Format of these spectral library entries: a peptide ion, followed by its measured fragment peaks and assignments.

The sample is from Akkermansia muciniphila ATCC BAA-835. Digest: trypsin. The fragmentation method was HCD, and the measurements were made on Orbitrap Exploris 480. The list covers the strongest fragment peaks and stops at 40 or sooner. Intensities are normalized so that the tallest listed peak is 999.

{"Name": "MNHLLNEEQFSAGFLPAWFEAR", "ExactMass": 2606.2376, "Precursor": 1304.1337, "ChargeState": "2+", "x": [1436.755, 876.437, 1528.793, 1290.666, 303.178, 383.150, 958.503, 496.233, 1290.160, 242.150, 609.319, 129.102, 1295.621, 836.426, 958.836, 1193.612, 1351.684, 958.169, 1298.023, 120.081, 1388.215, 853.451, 612.418, 1261.650, 989.519, 427.229, 723.358, 722.380, 1181.587, 1296.106, 540.317, 1020.481, 1298.362, 1498.742, 981.448, 668.374, 1428.247, 739.417, 1621.840, 852.405], "intensity": [999, 484, 418, 413, 332, 302, 235, 232, 227, 215, 198, 170, 159, 158, 156, 146, 146, 141, 133, 131, 130, 129, 124, 124, 118, 118, 118, 114, 113, 112, 111, 111, 111, 104, 104, 104, 98, 95, 94, 90], "annotation": ["", "y7", "", "", "", "b3", "", "b4", "", "", "b5", "", "parent-17^2", "", "", "y10", "y12", "", "", "immonium F", "", "", "", "", "y8", "", "b6", "", "y20^2", "", "", "", "", "y13", "b8", "", "", "", "", "b7"]}
Confidence: very high, 99%

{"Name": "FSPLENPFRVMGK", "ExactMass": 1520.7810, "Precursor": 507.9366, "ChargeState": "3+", "x": [120.081, 429.901, 207.113, 644.347, 183.149, 834.464, 595.822, 1077.550, 539.280, 948.509, 211.144, 235.108, 162.091, 417.737, 949.500, 204.134, 474.758, 129.102, 340.187, 530.275, 688.366, 1190.632, 454.227, 635.840, 187.144, 687.861, 931.485, 243.134, 335.174, 147.112, 159.092, 950.491, 215.139, 1060.542, 130.086, 110.072, 477.261, 706.374, 590.344, 820.418], "intensity": [999, 726, 671, 604, 539, 511, 412, 300, 260, 260, 251, 246, 215, 176, 175, 154, 147, 140, 138, 109, 105, 104, 94, 73, 72, 69, 68, 68, 67, 64, 61, 55, 52, 51, 50, 50, 47, 46, 44, 43], "annotation": ["immonium F", "y11^3", "a2", "y11^2", "internal-PL-28", "y7", "y10^2", "y9", "y9^2", "y8", "internal-PL", "b2", "", "y7^2", "", "y2", "y8^2", "y1-18", "internal-PLE", "y9-18^2", "y12^2+i", "y10", "internal-PLEN", "y11-17^2", "", "y12^2", "y8-17", "internal-LE", "y3", "y1", "", "", "internal-LE-28", "", "y1-17", "", "", "", "y5", ""]}
Confidence: very high, 99%

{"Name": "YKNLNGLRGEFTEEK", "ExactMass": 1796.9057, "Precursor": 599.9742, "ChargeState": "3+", "x": [753.881, 129.102, 136.076, 696.861, 545.622, 817.927, 276.155, 745.370, 147.113, 292.165, 258.145, 640.318, 1231.598, 744.874, 823.415, 130.086, 200.139, 1360.662, 102.055, 406.208, 275.139, 539.948, 761.888, 594.636, 588.295, 583.298, 247.144, 594.299, 387.188, 809.417, 1001.515, 457.262, 702.351, 759.362, 854.440, 701.846, 736.357, 680.350, 585.304, 478.799], "intensity": [999, 898, 353, 196, 181, 153, 143, 131, 130, 129, 113, 109, 86, 81, 61, 59, 58, 56, 56, 55, 49, 47, 45, 44, 41, 38, 37, 36, 35, 33, 31, 31, 30, 29, 28, 28, 26, 26, 25, 25], "annotation": ["y13^2", "y1-18", "immonium Y", "y12^2", "y14^3", "y14^2", "y2", "y13-17^2", "y1", "b2", "y2-18", "y11^2", "", "y13-18^2", "", "y1-17", "", "", "immonium E", "b3", "b2-17", "", "b13^2", "parent-17^3+i", "", "y10^2", "", "parent-17^3", "y3-18", "y14-17^2", "", "", "", "", "", "", "", "", "", ""]}
Confidence: very high, 99%

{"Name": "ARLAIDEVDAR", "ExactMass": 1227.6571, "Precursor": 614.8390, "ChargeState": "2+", "x": [246.156, 983.517, 129.102, 640.381, 828.913, 175.119, 571.324, 589.294, 157.134, 769.425, 1001.527, 169.134, 793.395, 736.851, 211.119, 845.433, 110.071, 185.129, 888.443, 1015.535, 605.828, 597.319, 185.165, 714.379, 502.304, 605.334, 213.161, 136.076, 704.327, 817.403, 744.387, 911.531, 412.261, 284.199, 147.113, 944.509, 228.146, 508.274, 288.205, 828.424], "intensity": [999, 965, 330, 243, 233, 193, 138, 131, 125, 120, 119, 114, 112, 103, 100, 98, 86, 86, 83, 78, 78, 78, 76, 76, 73, 73, 72, 72, 72, 65, 64, 62, 60, 53, 52, 51, 51, 50, 49, 48], "annotation": ["y2", "b9", "", "b6", "", "y1", "", "y5", "internal-LA-28", "b7", "y9", "", "", "", "b2-17", "", "", "internal-LA", "y8", "", "parent-18^2", "", "", "", "", "", "", "", "y6", "y7", "", "", "", "", "", "", "b2", "", "", ""]}
Confidence: very high, 99%